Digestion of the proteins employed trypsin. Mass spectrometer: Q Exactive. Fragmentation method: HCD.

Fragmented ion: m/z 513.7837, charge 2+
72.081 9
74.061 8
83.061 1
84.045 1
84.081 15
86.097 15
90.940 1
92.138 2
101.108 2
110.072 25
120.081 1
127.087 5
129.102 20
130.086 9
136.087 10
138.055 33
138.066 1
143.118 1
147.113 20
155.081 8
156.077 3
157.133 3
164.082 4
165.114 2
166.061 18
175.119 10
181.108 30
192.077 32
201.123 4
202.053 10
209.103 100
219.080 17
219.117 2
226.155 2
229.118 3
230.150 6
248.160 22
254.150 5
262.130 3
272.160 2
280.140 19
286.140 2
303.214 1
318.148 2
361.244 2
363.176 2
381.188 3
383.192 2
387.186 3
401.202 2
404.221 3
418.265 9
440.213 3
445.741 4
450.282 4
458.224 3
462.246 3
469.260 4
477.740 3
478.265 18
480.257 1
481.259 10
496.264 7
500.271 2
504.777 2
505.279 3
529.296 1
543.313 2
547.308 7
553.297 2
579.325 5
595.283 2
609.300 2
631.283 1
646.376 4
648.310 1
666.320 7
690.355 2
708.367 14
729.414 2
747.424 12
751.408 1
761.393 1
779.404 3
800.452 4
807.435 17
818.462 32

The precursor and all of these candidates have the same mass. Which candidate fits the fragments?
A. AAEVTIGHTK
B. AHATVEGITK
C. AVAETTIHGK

B. Matched b and y ions: 4 for A, 16 for B and 2 for C.

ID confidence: 99%
Interpreted peaks: b(2) (209.103) | y(8) (818.462) | a(2) (181.108) | immonium H (110.072) | y(2) (248.160) | y(1) (147.113) | y(1)-18 (129.102) | b(3) (280.140) | y(9)^2+ (478.265) | immonium L/I (86.097) | immonium K-17 (84.081) | y(7) (747.424) | immonium V (72.081) | y(4) (418.265) | y(1)-17 (130.086) | immonium T (74.061) | b(7) (666.320) | y(5) (547.308) | y(2)-18 (230.150) | int. ATV-18 (254.150) | int. TV (201.123) | y(9)-18^2+ (469.260) | y(8)-18 (800.452) | y(6) (646.376) | int. VE (229.118) | b(3)-18 (262.130) | b(4) (381.188) | b(5)-18 (462.246) | int. TVEG (387.186) | b(8) (779.404) | b(6) (609.300) | y(3) (361.244) | int. VEG (286.140) | int. ATV (272.160) | b(4)-18 (363.176) | int. ATVE (401.202) | immonium K (101.108) | prec-18^2+ (504.777) | y(7)-18 (729.414) | immonium E-18 (84.045) | b(5) (480.257) | b(8)-18 (761.393) | a(8) (751.408) | b(7)-18 (648.310) | y(5)-18 (529.296)